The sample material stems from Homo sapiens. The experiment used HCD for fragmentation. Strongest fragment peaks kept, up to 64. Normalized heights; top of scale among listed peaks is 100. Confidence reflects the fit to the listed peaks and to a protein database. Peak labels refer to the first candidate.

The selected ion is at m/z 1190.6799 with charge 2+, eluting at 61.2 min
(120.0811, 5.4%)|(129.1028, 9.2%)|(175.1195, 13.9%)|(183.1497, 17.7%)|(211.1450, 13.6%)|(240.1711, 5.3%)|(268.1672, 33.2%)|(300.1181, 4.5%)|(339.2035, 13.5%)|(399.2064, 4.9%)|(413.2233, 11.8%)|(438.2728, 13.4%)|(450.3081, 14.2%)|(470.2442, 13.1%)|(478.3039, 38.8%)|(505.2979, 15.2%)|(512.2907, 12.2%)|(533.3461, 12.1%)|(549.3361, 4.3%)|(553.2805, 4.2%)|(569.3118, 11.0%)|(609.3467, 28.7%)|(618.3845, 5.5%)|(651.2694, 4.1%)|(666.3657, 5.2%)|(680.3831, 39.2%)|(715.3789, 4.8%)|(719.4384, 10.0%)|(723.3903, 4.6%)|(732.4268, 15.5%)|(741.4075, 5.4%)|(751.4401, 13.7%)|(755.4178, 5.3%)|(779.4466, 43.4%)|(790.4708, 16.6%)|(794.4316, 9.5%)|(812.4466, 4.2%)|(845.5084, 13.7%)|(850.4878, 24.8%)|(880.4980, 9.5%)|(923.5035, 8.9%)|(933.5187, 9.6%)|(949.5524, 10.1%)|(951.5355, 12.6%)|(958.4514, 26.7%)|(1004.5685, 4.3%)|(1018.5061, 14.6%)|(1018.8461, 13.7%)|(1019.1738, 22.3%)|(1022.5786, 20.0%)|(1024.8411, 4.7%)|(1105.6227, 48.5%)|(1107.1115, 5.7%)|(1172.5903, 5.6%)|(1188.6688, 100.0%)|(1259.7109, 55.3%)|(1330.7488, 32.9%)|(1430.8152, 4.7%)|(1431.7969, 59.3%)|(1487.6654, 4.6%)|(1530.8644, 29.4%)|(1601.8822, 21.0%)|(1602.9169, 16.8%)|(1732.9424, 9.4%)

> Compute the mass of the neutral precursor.
2379.345 Da. Working: subtract the proton mass 1.00728 from the m/z, then multiply by 2.

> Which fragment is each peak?
ion	m/z
y5	505.30
y6 +L	618.38
y7 +T	719.44
y8 +A	790.47
y12	1188.67
y13 +A	1259.71
y14 +A	1330.75
y15 +T	1431.80
y16 +V	1530.86
y17 +A	1601.88
y18 +M	1732.94
y19^2+ +I	923.50
y23^2+	1105.62
b3 +AVP	268.17
b5 +LG	438.27
b8 +PIM	779.45
b9 +A	850.49
b10 +V	949.55
y1-H2O	129.10
a3	240.17
PL-CO internal	183.15
PL internal	211.15
GPIM internal	399.21
PIMA internal	413.22
PAMVA internal	470.24
PLGPI internal	478.30
PIMAV internal	512.29
PLGPIM internal	609.35

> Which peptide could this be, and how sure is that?
AVPLGPIMAVTAAPAMVATLGTVTK
Conf.: very high
Not ruled out: n/a

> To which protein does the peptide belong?
Serine/threonine-protein phosphatase 6 regulatory subunit 2 (PPP6R2, O75170), residues 925 to 949.

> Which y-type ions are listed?
y5, y6, y7, y8, y12, y13, y14, y15, y16, y17, y18, y19 and y23.

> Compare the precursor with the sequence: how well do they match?
The calculated m/z is 1190.6708, so the error is +7.7 ppm.

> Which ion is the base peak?
Identity of m/z 1188.6688: y12 - the last 12 residues (PAMVATLGTVTK), charge 1+.